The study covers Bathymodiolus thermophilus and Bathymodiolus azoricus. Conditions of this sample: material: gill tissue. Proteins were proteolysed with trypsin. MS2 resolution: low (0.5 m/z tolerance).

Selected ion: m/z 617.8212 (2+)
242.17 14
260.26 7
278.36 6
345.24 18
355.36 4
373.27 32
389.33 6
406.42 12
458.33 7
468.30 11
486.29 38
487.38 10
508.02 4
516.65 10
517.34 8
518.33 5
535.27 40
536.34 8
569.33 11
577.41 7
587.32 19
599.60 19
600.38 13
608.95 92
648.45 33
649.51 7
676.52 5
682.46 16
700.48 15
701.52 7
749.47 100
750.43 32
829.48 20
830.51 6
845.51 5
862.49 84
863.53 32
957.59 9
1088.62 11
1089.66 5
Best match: DSGLLTLEQMK [99%]
PTMs: none
Molecular formula: C52H91N13O19S
Calculated monoisotopic mass: 1233.6275 Da
Precursor error: +0.3 ppm
Intensity explained: 92%
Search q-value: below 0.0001
Neutral mass: 1233.628 Da
Residues whose order the peaks leave open: D1-L4
Peaks accounted for: b3-18 (242.17), y2 (278.36), a4 (345.24), b4-18 (355.36), b4 (373.27), y3-17 (389.33), y3 (406.42), a5 (458.33), b5-18 (468.30), b5 (486.29), b5+i (487.38), y9-18(2+) (508.02), y4-18 (517.34), y4 (535.27), y4+i (536.34), b6-18 (569.33), b6 (587.32), precursor-18(2+) (608.95), y5 (648.45), y5+i (649.51), b7-18 (682.46), b7 (700.48), b7+i (701.52), y6 (749.47), y6+i (750.43), b8 (829.48), b8+i (830.51), y7-17 (845.51), y7 (862.49), y7+i (863.53), b9 (957.59), b10 (1088.62), b10+i (1089.66)